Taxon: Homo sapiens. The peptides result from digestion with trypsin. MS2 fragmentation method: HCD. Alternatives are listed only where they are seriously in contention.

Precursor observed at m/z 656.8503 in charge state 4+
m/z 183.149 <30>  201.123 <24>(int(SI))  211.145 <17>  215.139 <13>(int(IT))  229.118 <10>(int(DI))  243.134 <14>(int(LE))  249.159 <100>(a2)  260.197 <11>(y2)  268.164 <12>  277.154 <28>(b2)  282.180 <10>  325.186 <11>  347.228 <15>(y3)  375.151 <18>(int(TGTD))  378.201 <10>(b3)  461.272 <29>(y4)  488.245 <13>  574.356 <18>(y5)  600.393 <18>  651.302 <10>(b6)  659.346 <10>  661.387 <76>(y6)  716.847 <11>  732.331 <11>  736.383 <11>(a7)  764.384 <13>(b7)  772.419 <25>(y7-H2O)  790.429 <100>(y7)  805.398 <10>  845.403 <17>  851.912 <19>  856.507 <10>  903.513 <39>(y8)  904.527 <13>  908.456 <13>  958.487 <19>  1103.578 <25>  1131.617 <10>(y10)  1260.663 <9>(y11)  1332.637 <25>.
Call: YITGTDILDMKLEDILESINSIK
Assignment confidence: near certain, 99%
Could also be: n/a
PTMs: none; Calculated monoisotopic mass: 2623.3666 Da; Precursor mass error: +2.1 ppm; Share of listed intensity explained: 67%; Backbone bonds with an ion: 13 of 22; Protein: Transmembrane emp24 domain-containing protein 5 (TMED5, Q9Y3A6); Species: Homo sapiens; Measured neutral mass: 2623.372 Da